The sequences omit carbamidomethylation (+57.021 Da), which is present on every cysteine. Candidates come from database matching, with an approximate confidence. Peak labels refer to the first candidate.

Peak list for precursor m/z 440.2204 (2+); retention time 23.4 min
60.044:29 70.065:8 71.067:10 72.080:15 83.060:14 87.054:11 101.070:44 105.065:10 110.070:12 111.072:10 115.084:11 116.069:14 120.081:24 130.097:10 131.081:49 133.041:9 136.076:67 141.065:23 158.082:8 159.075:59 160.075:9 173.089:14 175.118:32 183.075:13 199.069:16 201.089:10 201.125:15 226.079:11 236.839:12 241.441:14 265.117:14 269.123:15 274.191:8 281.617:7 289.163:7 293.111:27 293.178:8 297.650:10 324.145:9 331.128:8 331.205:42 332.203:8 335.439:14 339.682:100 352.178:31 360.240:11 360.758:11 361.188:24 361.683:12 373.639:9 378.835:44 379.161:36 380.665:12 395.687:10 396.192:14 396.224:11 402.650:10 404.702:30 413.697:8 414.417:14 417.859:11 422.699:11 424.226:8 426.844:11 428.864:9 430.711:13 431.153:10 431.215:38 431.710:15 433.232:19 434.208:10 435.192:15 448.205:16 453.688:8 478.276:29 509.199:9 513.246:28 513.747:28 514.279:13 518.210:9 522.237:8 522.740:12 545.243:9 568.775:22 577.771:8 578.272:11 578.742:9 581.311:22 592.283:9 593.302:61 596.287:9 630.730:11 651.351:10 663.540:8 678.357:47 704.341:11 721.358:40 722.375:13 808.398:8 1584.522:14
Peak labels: 175.118 [y1 +R], 274.191 [y2 +V], 331.205 [y3 +G], 478.276 [y4 +F], 593.302 [y5 +D], 721.358 [y6 +Q], 361.188 [y6(2+)], 808.398 [y7 +S], 404.702 [y7(2+)], 159.075 [b2 +AS], 704.341 [y6-NH3], 352.178 [y6-H2O(2+)], 396.192 [y7-NH3(2+)], 141.065 [b2-H2O], 269.123 [b3-H2O], 131.081 [a2], 431.215 [prec-H2O(2+)], 431.710 [prec-NH3(2+)], 60.044 [imm S], 72.080 [imm V], 101.070 [imm Q], 120.081 [imm F]
Best match: ASQDFGVR
Confidence in the match: firm
Share of listed intensity explained: 36% | Backbone bonds with an ion: 7 of 7 | Source protein: Large ribosomal subunit protein uL5 (rpl5, P50557) | Protein positions: 53-60 | Measured neutral mass: 878.426 Da | Residues whose order the peaks leave open: none

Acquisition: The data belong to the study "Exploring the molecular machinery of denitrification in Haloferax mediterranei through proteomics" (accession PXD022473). The sample is from Haloferax mediterranei ATCC 33500. Sample conditions: strain: R-4 (ATCC 33500); material: membrane fraction (detergent micelles); genotype: wild type; treatment: anaerobic with 50 mM nitrate (denitrifying); time: 6 days anaerobic incubation; medium: 20% salt water with 0.5% yeast extract; extract: Triton X-100 solubilised membrane proteins; method: reversed-phase peptide LC, positive ESI QTOF, Auto MS/MS. Protein digestion was performed with trypsin. Fragmentation = CID.